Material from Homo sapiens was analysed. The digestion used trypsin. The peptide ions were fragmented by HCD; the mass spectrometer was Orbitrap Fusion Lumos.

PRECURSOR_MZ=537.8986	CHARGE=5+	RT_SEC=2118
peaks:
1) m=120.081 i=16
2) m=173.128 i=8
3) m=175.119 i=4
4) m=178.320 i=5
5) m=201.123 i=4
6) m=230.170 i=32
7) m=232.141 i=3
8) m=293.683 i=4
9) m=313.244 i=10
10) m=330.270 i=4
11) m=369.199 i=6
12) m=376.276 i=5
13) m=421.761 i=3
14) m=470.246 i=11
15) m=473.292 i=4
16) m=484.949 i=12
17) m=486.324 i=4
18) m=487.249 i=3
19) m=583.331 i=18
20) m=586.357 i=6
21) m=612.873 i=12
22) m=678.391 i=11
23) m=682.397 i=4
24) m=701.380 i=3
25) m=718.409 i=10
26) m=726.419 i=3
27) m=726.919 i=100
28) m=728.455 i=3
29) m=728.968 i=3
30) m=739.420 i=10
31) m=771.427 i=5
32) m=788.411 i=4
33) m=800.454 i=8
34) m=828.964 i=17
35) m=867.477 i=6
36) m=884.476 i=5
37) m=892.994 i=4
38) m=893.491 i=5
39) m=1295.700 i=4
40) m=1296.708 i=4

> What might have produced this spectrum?
ISGGNDK[TMT6plex]QGFPMK[TMT6plex]QGVLTHGR
Reliability: 0.99

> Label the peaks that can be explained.
120.081 (imm(F)), 173.128 (a2), 175.119 (y1), 201.123 (b2), 230.170 (cleaved tag), 232.141 (y2), 369.199 (y3), 470.246 (y4), 473.292 (int DK[TMT6plex]), 484.949 (y11^3), 486.324 (int K[TMT6plex]Q), 583.331 (y5), 586.357 (int PMK[TMT6plex]), 612.873 (y9^2), 678.391 (y10^2), 682.397 (y6), 718.409 (y11-NH3^2), 726.919 (y11^2), 739.420 (y7), 800.454 (y12^2), 828.964 (y13^2), 867.477 (y8), 884.476 (b7-NH3), 892.994 (y14^2), 893.491 (y14^2 13C)

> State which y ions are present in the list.
y1, y2, y3, y4, y5, y6, y7, y8, y9, y10, y11, y12, y13 and y14.